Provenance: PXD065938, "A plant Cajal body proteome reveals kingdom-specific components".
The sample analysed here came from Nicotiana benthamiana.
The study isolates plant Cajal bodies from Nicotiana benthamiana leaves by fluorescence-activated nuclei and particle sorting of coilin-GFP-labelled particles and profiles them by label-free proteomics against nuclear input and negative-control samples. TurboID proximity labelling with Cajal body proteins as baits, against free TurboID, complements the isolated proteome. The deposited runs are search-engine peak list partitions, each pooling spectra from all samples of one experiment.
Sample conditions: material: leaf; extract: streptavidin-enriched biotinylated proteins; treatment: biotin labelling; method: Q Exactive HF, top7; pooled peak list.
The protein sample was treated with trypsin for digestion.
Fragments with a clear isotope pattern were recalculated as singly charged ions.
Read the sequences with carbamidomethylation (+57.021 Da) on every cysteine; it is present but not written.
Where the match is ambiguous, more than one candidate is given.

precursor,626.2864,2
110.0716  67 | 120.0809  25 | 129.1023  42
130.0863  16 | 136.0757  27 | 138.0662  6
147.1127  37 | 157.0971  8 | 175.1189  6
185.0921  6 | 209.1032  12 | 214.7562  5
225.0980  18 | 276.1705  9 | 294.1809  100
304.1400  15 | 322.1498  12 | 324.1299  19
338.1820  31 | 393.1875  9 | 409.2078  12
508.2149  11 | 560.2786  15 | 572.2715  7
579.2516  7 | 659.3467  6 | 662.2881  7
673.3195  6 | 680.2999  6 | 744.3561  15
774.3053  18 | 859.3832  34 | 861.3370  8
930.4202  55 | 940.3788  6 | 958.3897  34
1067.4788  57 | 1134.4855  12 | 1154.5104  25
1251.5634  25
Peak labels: y2 294.1809, Imm-H 110.0716, y9 1067.4788, y8 930.4202, y1-H2O 129.1023, y1 147.1127, y7 859.3832, b9 958.3897, Imm-Y 136.0757, Imm-F 120.0809, y10 1154.5104, parent 1251.5634, internal-HAD 324.1299, internal-SH 225.0980, y1-NH3 130.0863, y6 744.3561, b3-H2O 304.1400, b3 322.1498, y3 409.2078, internal-HA 209.1032, b5 508.2149, b4 393.1875, y2-H2O 276.1705, a2 157.0971, b6 579.2516, y4 572.2715, b7-H2O 662.2881, y5 673.3195, b7 680.2999, b2 185.0921, b9-H2O 940.3788
Proposed peptides: {"PSHADATYDFK": "99%"}
Matched intensity: 87%
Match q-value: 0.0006
Order not fixed by the main ion series: none